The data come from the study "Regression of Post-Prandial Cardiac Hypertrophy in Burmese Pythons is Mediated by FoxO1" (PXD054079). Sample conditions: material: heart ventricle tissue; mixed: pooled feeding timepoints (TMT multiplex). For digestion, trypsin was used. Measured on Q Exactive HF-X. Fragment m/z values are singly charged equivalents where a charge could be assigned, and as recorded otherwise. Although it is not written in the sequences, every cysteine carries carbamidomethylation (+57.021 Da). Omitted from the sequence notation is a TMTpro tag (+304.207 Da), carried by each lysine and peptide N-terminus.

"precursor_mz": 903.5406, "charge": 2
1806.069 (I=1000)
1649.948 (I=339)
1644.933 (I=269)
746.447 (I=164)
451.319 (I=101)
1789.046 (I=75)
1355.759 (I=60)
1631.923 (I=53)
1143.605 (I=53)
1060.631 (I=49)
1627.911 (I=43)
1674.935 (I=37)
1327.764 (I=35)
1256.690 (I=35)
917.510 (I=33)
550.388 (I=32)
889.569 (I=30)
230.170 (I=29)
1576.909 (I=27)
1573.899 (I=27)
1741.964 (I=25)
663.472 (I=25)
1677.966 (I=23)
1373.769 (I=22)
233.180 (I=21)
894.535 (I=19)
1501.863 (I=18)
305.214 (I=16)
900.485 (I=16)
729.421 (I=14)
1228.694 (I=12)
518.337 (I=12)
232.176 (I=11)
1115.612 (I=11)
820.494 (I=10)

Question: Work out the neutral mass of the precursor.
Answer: First m/z − 1.00728, then × 2: 1805.067 Da.

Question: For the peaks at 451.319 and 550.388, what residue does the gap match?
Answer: The distance between the peaks is 99.069, which fits the residue mass of valine (V), 99.068.

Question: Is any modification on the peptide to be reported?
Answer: No modification to report.

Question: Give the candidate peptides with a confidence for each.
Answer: GRLDGNPELVK
Estimated probability: 0.99

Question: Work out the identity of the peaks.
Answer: 451.319 -> y1; 550.388 -> y2; 663.472 -> y3; 889.569 -> y5; 1060.631 -> y7; 518.337 -> b2; 746.447 -> b4; 917.510 -> b6; 1143.605 -> b8; 1256.690 -> b9; 1355.759 -> b10; 729.421 -> b4-NH3; 900.485 -> b6-NH3; 1115.612 -> a8; 1228.694 -> a9; 1327.764 -> a10; 894.535 -> precursor-H2O++; 1806.069 -> precursor; 305.214 -> cleaved tag

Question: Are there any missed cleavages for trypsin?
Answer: 1, on the C-terminal side of R2.